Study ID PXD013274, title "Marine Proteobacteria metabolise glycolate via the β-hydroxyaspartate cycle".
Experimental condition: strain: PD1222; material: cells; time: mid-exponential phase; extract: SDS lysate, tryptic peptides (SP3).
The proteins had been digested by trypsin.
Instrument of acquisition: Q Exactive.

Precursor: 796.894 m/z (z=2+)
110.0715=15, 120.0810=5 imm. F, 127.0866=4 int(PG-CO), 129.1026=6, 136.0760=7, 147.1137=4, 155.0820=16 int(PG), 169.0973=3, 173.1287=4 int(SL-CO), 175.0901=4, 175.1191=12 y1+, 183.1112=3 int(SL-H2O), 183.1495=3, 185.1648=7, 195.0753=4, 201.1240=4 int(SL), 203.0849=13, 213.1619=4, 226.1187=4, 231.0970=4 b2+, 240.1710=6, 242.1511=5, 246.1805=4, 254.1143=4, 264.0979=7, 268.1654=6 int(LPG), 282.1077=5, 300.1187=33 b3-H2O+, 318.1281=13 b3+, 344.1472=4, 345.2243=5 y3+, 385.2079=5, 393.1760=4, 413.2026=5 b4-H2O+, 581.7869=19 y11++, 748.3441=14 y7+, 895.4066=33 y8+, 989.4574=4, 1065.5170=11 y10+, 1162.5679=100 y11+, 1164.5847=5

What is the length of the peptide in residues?
Number of residues: 15.

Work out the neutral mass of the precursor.
The value is 1591.773 Da, the product of (m/z − 1.00728) and 2.

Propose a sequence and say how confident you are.
ETSLPGIFAC(cam)GDVAR
Confidence: 99%

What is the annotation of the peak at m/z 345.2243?
That's y3+ at m/z 345.2243, in other words the last 3 residues (VAR), charge 1+.

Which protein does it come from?
Thioredoxin reductase (Pden_3120, A1B6Q7), residues 253 to 267.

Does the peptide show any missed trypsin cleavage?
None.